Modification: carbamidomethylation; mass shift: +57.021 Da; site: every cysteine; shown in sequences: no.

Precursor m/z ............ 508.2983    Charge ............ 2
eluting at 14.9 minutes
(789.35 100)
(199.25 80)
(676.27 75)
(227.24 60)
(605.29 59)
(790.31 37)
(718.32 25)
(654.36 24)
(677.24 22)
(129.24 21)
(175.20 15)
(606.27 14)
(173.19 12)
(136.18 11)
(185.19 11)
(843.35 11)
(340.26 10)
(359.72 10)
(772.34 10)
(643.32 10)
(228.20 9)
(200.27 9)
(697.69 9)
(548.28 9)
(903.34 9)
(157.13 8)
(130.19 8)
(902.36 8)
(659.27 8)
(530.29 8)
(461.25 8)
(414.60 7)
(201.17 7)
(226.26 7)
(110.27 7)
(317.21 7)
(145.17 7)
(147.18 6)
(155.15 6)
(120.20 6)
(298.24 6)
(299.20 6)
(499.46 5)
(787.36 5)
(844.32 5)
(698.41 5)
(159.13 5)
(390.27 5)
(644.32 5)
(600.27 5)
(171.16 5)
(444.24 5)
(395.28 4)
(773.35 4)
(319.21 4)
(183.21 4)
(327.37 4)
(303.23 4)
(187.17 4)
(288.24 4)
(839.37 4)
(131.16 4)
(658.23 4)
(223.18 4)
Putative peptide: IIIAGSAAGSR, probability 0.99
PTMs: none; Formula: C43H78N14O14; Monoisotopic mass: 1014.5822 Da; Mass error: -0.1 ppm; Share of listed intensity explained: 64%; Bond coverage: 9 of 10; Organism: Drosophila melanogaster; Measured neutral mass: 1014.582 Da; Order not shown by the fragments: G9-S10
Fragment matches:
(789.35 100) "y9"
(199.25 80) "a2"
(676.27 75) "y8"
(227.24 60) "b2"
(605.29 59) "y7"
(790.31 37) "y9 isotope"
(718.32 25) "unassigned"
(654.36 24) "unassigned"
(677.24 22) "y8 isotope"
(129.24 21) "unassigned"
(175.20 15) "y1"
(606.27 14) "y7 isotope"
(173.19 12) "unassigned"
(136.18 11) "unassigned"
(185.19 11) "unassigned"
(843.35 11) "unassigned"
(340.26 10) "b3"
(359.72 10) "unassigned"
(772.34 10) "y9-NH3"
(643.32 10) "unassigned"
(228.20 9) "unassigned"
(200.27 9) "unassigned"
(697.69 9) "unassigned"
(548.28 9) "y6"
(903.34 9) "unassigned"
(157.13 8) "y1-H2O"
(130.19 8) "unassigned"
(902.36 8) "y10"
(659.27 8) "y8-NH3"
(530.29 8) "y6-H2O"
(461.25 8) "y5"
(414.60 7) "unassigned"
(201.17 7) "unassigned"
(226.26 7) "unassigned"
(110.27 7) "unassigned"
(317.21 7) "unassigned"
(145.17 7) "unassigned"
(147.18 6) "unassigned"
(155.15 6) "unassigned"
(120.20 6) "unassigned"
(298.24 6) "unassigned"
(299.20 6) "unassigned"
(499.46 5) "unassigned"
(787.36 5) "unassigned"
(844.32 5) "unassigned"
(698.41 5) "unassigned"
(159.13 5) "unassigned"
(390.27 5) "y4"
(644.32 5) "unassigned"
(600.27 5) "unassigned"
(171.16 5) "unassigned"
(444.24 5) "y5-NH3"
(395.28 4) "y9²⁺"
(773.35 4) "y9-NH3 isotope"
(319.21 4) "y3"
(183.21 4) "unassigned"
(327.37 4) "unassigned"
(303.23 4) "y7²⁺"
(187.17 4) "unassigned"
(288.24 4) "unassigned"
(839.37 4) "unassigned"
(131.16 4) "unassigned"
(658.23 4) "y8-H2O"
(223.18 4) "unassigned"

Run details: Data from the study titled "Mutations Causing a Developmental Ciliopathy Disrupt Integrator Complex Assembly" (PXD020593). Species listed for the study: Drosophila melanogaster and Homo sapiens. Recorded for this sample: strain: S2. The proteins underwent trypsin digestion. The measurements were made on Orbitrap Fusion. Fragment masses are of low resolution, good to about 0.5 m/z.